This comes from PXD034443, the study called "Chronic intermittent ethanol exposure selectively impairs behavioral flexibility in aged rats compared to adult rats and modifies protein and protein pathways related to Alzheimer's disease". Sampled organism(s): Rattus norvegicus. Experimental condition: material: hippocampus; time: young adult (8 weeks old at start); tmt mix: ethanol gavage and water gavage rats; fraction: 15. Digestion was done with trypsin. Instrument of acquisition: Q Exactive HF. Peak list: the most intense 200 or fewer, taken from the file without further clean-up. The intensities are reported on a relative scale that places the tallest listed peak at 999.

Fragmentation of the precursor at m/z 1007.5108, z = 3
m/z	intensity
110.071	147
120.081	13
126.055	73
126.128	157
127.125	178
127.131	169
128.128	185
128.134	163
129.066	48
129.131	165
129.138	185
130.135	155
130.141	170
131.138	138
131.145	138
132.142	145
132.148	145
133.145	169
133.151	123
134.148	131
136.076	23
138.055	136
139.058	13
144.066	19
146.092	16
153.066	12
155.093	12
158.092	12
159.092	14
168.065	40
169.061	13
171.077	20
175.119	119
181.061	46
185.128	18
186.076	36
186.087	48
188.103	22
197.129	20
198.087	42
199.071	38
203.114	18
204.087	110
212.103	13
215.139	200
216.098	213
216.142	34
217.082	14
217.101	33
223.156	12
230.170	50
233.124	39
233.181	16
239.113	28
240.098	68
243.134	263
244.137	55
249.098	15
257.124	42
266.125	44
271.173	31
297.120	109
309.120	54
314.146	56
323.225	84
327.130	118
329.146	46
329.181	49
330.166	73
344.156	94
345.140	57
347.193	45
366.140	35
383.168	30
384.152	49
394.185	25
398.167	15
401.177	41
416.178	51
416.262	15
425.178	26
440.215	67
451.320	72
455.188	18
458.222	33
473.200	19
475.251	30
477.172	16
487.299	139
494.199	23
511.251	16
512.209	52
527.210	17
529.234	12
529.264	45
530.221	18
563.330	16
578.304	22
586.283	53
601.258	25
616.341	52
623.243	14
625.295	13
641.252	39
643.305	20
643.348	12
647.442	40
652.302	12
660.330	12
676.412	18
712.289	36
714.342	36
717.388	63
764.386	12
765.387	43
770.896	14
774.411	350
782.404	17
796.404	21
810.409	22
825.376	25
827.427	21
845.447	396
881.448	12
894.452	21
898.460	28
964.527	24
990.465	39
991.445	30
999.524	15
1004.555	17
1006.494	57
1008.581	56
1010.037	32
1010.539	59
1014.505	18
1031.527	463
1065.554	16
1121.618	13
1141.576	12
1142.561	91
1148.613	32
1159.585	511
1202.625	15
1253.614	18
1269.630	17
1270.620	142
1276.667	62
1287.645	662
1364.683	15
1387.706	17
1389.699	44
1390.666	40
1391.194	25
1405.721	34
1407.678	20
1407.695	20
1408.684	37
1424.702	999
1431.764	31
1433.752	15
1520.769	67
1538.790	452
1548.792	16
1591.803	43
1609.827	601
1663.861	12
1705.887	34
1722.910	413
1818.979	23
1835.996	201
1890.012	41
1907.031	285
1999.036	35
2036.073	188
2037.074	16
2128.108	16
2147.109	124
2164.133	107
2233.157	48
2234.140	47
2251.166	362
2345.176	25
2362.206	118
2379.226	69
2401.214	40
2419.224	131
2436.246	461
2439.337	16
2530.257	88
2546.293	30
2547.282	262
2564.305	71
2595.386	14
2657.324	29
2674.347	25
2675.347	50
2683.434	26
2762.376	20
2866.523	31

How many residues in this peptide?
27 amino acid residues.

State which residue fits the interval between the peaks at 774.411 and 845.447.
gap=71.036; residue=alanine (A); residue mass=71.037

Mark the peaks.
110.071	immonium H
126.128	reporter ion
127.125	reporter ion
127.131	reporter ion
128.128	reporter ion
128.134	reporter ion
129.066	internal-AG
129.131	reporter ion
129.138	reporter ion
130.135	reporter ion
130.141	reporter ion
131.138	reporter ion
131.145	reporter ion
132.142	reporter ion
132.148	reporter ion
133.145	reporter ion
133.151	reporter ion
134.148	reporter ion
158.092	y1-NH3
159.092	immonium W
175.119	y1
185.128	internal-AL
186.087	internal-QG
188.103	internal-SQ-CO
198.087	internal-SQ-H2O
199.071	internal-ES-H2O
215.139	a2
216.098	internal-SQ
216.142	a2 M+1
217.082	internal-ES
217.101	internal-SQ M+1
243.134	b2
244.137	b2 M+1
257.124	internal-QQ
266.125	internal-HQ
271.173	y2-NH3
314.146	internal-QQG
327.130	internal-ESQ-H2O
329.146	internal-QEA
330.166	b3
344.156	internal-SQQ
345.140	internal-ESQ
394.185	internal-HQQ
401.177	internal-SQQG
416.178	internal-SQEA
416.262	y3
440.215	b4-H2O
458.222	b4
473.200	internal-ESQQ
487.299	y4
586.283	b5
616.341	y5
625.295	b6-H2O
643.305	b6
717.388	y6
774.411	y7
796.404	y14-NH3²⁺
845.447	y8
1014.505	y9-NH3
1031.527	y9
1141.576	y10-H2O
1142.561	y10-NH3
1159.585	y10
1269.630	y11-H2O
1270.620	y11-NH3
1287.645	y11
1389.699	y25²⁺
1407.678	y12-NH3
1424.702	y12
1520.769	y13-NH3
1591.803	y14-NH3
2546.293	y23-NH3
2674.347	y24-NH3
2675.347	y24-NH3 M+1

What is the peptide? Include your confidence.
LESQQGQSQEALLALHQQWAGTEAQLR
Estimated probability: 99%

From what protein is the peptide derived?
Myosin phosphatase Rho interacting protein (Mprip, A0A0G2JUR5), residues 1403 to 1429.

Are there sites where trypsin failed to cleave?
None.

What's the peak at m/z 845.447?
The peak at m/z 845.447 comes from y8, that is, the last 8 residues (AGTEAQLR), charge 1+.